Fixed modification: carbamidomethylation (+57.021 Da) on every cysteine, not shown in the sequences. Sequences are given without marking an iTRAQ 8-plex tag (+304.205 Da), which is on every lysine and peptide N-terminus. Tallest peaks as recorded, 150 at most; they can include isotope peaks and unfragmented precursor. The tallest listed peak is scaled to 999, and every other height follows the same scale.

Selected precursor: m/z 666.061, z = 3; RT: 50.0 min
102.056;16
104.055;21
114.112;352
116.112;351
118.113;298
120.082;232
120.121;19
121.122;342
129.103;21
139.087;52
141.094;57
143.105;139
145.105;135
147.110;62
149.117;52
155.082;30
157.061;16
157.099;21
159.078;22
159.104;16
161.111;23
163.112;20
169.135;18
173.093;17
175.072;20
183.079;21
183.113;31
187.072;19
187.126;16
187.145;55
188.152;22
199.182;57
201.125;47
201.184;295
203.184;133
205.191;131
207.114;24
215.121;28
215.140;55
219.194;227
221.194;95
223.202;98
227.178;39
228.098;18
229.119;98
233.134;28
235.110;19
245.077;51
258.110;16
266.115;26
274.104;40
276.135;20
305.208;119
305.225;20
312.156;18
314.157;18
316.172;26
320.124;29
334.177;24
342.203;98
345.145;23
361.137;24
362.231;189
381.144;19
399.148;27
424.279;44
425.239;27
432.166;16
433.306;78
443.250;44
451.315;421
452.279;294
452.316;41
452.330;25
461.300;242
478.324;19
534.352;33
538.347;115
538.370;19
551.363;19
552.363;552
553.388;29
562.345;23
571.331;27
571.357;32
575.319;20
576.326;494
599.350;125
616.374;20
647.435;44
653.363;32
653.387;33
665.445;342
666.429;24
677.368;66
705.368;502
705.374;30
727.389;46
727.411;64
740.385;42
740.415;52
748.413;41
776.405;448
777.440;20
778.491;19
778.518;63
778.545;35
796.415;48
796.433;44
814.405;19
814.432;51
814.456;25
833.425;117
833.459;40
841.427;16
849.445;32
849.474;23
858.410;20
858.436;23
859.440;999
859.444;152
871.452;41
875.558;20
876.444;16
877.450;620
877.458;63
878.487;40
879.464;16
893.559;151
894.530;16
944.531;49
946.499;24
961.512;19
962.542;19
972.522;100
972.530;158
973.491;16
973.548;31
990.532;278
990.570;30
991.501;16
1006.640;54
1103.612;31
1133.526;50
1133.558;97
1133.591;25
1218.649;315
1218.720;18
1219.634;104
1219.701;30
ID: GVDEATIIDILTK
Confidence: near certain, 99%
Mods: only the fixed ones; Chemical formula: C75[13C]14H154N20[15N]2O28; Monoisotopic mass: 1995.1713 Da; Intensity explained: 41%; Bonds covered: 11 of 12; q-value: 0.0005
Ions assigned: 114.112: tag reporter; 116.112: tag reporter; 118.113: tag reporter; 120.121: tag reporter; 121.122: tag reporter; 342.203: int. IID; 362.231: b1; 433.306: a2; 443.250: int. TIID; 451.315: y1; 452.316: y1 M+1; 461.300: b2; 534.352: y2-H2O; 551.363: y7-H2O++; 552.363: y2; 576.326: b3; 647.435: y3-H2O; 705.374: b4; 748.413: a5; 776.405: b5; 778.518: y4; 859.444: b6-H2O; 875.558: y5-H2O; 877.458: b6; 893.559: y5; 962.542: a7; 972.530: b7-H2O; 990.532: b7; 1006.640: y6; 1103.612: b8; 1218.649: b9

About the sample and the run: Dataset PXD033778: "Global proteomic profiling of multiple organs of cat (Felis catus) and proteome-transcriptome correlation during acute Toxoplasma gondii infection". Organism of origin: Felis catus. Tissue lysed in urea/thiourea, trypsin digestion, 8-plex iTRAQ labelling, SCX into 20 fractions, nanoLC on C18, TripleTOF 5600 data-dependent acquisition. Sample conditions: time: 7 days post-infection. The digestion used trypsin. Acquired on TripleTOF 5600.